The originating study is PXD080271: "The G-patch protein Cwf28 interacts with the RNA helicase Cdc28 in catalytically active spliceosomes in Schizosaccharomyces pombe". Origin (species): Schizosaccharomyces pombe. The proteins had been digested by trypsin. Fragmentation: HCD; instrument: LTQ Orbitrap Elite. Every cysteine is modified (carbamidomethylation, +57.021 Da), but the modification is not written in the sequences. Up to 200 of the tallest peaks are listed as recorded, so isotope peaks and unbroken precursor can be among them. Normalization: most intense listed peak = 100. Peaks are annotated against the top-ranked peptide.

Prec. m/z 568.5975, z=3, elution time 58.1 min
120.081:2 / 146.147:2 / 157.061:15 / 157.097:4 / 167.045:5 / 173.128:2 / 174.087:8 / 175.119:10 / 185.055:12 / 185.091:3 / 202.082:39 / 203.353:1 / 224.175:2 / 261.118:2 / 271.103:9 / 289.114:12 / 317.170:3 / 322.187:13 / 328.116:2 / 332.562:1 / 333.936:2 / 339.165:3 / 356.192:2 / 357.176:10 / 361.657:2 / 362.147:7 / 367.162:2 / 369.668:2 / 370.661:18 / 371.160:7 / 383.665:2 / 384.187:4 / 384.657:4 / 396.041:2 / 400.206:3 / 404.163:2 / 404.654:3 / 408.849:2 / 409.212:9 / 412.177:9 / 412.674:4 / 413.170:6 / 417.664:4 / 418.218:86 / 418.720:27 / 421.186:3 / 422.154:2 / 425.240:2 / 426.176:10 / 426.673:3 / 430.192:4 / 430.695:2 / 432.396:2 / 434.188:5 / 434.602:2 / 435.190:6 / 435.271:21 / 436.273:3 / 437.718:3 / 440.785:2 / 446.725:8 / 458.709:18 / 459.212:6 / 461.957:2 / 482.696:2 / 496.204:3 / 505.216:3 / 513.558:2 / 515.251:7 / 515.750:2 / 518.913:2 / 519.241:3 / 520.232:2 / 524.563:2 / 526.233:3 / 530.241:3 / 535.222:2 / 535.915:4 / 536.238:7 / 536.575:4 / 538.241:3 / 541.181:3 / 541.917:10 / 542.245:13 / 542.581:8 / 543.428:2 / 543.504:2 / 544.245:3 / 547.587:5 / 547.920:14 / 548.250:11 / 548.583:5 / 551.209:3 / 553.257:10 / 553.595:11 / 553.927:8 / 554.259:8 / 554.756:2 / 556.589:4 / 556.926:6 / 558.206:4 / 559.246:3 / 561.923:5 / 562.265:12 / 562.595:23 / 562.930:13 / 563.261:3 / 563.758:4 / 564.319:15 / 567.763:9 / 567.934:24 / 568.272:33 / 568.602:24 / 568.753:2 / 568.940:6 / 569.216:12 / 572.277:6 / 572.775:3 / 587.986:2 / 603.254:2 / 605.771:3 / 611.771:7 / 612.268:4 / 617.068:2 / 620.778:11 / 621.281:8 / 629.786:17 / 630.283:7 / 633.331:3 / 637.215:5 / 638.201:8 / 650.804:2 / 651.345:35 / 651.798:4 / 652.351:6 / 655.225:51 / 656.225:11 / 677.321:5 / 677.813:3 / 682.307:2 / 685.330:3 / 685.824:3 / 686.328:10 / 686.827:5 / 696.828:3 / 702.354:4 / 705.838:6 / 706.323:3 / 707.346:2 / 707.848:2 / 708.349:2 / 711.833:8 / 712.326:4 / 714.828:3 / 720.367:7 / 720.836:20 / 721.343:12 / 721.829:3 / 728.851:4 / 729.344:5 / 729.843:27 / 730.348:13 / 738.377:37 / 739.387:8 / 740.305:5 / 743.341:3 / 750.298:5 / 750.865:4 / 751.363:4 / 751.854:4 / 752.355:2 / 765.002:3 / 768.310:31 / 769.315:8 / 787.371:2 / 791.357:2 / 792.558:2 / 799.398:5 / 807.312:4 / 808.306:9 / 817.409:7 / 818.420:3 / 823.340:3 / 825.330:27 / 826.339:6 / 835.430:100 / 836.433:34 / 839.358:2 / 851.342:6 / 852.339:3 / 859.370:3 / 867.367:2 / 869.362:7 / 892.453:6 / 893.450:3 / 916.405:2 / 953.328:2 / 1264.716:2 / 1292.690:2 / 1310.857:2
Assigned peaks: 175.119 y1; 322.187 y2; 435.271 y3; 564.319 y4; 651.345 y5; 738.377 y6; 835.430 y7; 418.218 y7++; 651.798 y11++; 751.854 y13++; 202.082 b2; 289.114 b3; 541.181 b5; 655.225 b6; 768.310 b7; 869.362 b8; 633.331 y5-H2O; 317.170 y5-H2O++; 720.367 y6-H2O; 409.212 y7-H2O++; 743.341 y13-NH3++; 185.055 b2-NH3; 271.103 b3-H2O; 384.187 b4-H2O; 637.215 b6-H2O; 638.201 b6-NH3; 750.298 b7-H2O; 851.342 b8-H2O; 174.087 a2; 261.118 a3; 562.595 p-H2O+++; 568.602 p+++; 157.097 internal PS-CO; 185.091 internal PS; 120.081 immonium F; 418.720 y7++ iso1; 436.273 y3 iso1; 562.930 p-H2O+++ iso1; 563.261 p-H2O+++ iso2; 568.940 p+++ iso1; 652.351 y5 iso1; 656.225 b6 iso1; 739.387 y6 iso1; 752.355 y13++ iso1; 769.315 b7 iso1; 836.433 y7 iso1; 852.339 b8-H2O iso1
Call: SNSIDNLTPSSELFR with an aluminium ion in place of three protons (+23.958 Da); the site is not settled
ID confidence: 90%
Precursor neutral mass: 1702.771 Da